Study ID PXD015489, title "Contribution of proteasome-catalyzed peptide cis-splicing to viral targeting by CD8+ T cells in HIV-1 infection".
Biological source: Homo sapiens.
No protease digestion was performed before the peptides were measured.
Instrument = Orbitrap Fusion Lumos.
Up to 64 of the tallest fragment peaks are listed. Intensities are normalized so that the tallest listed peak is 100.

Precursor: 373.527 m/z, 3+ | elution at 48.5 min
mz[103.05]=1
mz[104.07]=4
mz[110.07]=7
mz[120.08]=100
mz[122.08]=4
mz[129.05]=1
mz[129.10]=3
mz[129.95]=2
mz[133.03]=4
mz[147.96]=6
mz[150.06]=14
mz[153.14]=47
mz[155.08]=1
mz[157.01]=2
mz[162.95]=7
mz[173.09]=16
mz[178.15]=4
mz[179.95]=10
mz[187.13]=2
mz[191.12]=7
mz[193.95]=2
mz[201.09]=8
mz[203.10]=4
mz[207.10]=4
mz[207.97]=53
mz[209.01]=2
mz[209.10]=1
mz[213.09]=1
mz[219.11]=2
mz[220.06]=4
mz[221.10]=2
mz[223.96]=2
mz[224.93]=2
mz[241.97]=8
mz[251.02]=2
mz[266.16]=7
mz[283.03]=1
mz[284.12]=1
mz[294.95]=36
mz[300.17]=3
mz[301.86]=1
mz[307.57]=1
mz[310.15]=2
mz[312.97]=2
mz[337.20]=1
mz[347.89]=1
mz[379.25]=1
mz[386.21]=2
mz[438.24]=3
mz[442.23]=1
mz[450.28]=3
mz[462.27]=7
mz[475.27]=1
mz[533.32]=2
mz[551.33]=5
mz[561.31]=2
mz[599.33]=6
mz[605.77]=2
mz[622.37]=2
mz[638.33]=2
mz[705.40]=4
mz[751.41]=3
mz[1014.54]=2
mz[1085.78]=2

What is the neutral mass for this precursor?
The calculation (m/z − 1.00728) × 3 returns 1117.559 Da.

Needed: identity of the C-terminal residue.
The residue is methionine (M).

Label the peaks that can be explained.
150.06 y1, 221.10 y2, 462.27 y4, 599.33 y5, 300.17 y5^2+, 386.21 y7^2+, 219.11 b2, 191.12 a2, 310.15 int(TAH), 337.20 int(AHK), 379.25 int(HKL), 438.24 int(TAHK), 450.28 int(AHKL), 110.07 imm(H), 120.08 imm(F)

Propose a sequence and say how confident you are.
FAETAHKLAM
P(correct): 0.99
Next best: none close

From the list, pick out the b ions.
b2.